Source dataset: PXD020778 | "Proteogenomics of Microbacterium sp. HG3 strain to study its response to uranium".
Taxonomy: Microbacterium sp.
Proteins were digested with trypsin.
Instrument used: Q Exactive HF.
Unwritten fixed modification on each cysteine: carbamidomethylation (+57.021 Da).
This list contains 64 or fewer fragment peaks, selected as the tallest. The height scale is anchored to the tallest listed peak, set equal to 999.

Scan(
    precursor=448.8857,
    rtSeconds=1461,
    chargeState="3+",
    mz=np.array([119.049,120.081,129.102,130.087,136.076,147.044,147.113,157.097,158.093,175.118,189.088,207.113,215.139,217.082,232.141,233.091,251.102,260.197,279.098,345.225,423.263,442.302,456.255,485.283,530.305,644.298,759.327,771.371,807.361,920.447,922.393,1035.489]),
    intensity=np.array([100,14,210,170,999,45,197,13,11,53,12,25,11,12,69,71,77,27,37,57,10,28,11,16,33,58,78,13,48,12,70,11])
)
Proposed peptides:
* YDTGDRVDYIK - 99%
Molecular formula: C59H89N15O21
Calculated mass: 1343.6357 Da
Error: -0.4 ppm
Intensity explained: 72%
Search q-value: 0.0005
Measured neutral mass: 1343.635 Da
Order taken from the database: Y1-D2, T3-V7
Matched peaks:
- y1 +K, 147.113
- y2 +I, 260.197
- y3 +Y, 423.263
- b2 +YD, 279.098
- b7, 807.361
- b8 +D, 922.393
- y1-H2O, 129.102
- y1-NH3, 130.087
- a2, 251.102
- internal-DT-CO, 189.088
- internal-DT, 217.082
- imm(Y), 136.076